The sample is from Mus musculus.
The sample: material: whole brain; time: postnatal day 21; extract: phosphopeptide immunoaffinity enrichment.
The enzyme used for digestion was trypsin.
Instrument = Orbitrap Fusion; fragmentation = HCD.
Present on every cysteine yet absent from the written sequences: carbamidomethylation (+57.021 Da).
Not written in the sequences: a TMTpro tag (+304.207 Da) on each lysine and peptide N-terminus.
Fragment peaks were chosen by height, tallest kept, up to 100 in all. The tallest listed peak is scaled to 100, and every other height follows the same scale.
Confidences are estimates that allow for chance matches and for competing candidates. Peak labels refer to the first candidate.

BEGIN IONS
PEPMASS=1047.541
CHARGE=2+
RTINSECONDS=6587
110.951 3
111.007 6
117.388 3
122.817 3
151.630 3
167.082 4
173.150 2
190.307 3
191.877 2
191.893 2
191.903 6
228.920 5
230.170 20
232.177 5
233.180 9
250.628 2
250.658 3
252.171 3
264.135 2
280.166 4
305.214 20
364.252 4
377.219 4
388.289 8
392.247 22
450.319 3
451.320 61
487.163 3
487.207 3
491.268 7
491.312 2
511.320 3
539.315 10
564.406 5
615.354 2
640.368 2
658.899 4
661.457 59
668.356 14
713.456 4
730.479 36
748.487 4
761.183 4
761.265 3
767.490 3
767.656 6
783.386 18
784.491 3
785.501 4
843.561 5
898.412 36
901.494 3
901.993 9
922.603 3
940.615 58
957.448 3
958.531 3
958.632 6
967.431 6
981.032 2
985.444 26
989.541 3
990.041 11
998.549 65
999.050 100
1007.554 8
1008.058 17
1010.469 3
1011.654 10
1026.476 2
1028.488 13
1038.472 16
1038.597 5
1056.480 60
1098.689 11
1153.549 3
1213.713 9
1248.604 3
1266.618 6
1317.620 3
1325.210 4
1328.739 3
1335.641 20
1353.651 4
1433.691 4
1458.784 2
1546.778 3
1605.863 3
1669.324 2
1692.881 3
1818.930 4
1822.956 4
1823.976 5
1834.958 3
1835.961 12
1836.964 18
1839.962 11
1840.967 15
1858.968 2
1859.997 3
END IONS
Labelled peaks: y1 +K 451.320, y2 +L 564.406, y3 +P 661.457, y6 +PLS[+79.9663] 1038.597, b1 +S 392.247, b2 +F 539.315, b3 +E 668.356, b4 +D 783.386, b5 +D 898.412, b6 +S 985.444, b7 +A 1056.480, b9 +PL 1266.618, y4-H3PO4 730.479, y5-H3PO4 843.561, y6-H3PO4 940.615, y7-H3PO4 1011.654, y8-H3PO4 1098.689, y9-H3PO4 1213.713, y10-H3PO4 1328.739, b6-H2O 967.431, b7-H2O 1038.472, b9-H2O 1248.604, b10-H3PO4 1335.641, a1 364.252, a2 511.320, a3 640.368, a6 957.448, a7 1028.488, precursor-H3PO4 2+ 998.549, cleaved tag 305.214, precursor-H3PO4 2+ M+1 999.050
Possible sequences:
1. SFEDDSAPLS[+79.9663]PLK [99%]
Modified residues: phosphorylation on S10 | Elemental formula: C78[13C]14H147N16[15N]4O32P | Explained intensity: 68% | Cleavages seen: 11 of 12 | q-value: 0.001 | Protein: Gamma-adducin (Add3, Q9QYB5) | Position in protein: 414-426 | Taxon: Mus musculus | Neutral mass: 2093.067 Da | Residues the ladder does not order: P8-L9